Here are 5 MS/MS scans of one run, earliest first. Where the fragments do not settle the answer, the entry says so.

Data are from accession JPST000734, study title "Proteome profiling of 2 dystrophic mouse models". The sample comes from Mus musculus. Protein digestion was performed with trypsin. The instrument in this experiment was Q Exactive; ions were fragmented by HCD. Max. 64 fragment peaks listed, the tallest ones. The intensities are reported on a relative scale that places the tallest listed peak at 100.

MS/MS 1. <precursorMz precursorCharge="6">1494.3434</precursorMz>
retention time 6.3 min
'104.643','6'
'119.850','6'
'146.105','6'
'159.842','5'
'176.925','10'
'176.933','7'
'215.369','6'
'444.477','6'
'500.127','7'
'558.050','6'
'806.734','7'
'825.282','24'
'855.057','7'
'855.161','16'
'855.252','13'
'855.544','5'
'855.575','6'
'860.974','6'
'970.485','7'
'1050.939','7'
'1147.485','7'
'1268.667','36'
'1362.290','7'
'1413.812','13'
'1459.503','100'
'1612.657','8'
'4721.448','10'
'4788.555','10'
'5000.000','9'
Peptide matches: none found
Observed mass: 8960.017 Da

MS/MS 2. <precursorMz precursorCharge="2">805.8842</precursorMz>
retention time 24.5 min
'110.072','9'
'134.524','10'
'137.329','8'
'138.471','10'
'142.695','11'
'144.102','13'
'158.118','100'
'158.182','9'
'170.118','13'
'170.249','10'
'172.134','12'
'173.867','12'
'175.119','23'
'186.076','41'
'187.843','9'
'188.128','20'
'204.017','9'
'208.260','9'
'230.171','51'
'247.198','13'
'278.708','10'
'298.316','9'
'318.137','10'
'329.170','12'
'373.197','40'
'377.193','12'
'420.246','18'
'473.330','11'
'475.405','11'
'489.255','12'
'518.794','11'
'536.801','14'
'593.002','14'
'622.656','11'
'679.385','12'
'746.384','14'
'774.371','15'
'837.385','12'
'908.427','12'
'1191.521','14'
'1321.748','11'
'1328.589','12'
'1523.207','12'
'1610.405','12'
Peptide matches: none found
Observed mass: 1609.754 Da

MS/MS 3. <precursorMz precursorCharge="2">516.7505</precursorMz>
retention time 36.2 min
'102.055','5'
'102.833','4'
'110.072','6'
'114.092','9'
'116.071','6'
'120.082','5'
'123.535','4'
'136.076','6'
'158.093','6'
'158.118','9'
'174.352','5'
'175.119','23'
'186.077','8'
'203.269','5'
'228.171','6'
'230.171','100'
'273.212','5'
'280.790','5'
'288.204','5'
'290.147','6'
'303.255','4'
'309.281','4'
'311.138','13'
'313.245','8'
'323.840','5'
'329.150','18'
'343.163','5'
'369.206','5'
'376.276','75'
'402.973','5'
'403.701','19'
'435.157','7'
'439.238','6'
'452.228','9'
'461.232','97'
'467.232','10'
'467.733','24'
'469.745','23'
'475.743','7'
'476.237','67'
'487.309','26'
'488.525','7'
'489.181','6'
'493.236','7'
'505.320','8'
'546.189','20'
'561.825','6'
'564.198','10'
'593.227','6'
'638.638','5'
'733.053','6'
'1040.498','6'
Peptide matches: no reliable match
Observed mass: 1031.486 Da

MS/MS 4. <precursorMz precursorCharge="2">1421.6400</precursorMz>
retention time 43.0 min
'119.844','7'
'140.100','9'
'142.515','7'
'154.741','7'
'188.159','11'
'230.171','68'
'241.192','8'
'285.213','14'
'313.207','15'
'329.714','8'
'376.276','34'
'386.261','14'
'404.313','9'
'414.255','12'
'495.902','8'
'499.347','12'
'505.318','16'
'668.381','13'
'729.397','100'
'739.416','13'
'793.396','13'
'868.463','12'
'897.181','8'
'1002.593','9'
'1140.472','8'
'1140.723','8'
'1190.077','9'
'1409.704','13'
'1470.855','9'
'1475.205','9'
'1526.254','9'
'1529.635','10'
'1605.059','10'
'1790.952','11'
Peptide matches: unassigned
Observed mass: 2841.265 Da

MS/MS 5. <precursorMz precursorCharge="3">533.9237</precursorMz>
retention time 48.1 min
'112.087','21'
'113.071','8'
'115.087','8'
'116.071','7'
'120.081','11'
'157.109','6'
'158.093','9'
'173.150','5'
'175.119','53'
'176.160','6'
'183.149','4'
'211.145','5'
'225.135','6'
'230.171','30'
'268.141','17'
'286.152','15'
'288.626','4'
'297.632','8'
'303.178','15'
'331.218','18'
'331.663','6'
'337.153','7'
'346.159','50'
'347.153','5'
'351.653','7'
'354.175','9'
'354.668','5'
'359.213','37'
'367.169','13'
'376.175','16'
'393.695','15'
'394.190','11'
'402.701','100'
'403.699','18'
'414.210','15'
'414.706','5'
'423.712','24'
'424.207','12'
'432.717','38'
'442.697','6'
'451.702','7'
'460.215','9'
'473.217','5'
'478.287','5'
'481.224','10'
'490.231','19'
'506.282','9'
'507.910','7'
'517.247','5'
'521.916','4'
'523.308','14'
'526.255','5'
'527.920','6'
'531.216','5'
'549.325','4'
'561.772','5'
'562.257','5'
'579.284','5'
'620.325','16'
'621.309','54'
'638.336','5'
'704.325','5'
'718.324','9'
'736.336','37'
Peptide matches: no peptide assigned
Observed mass: 1598.749 Da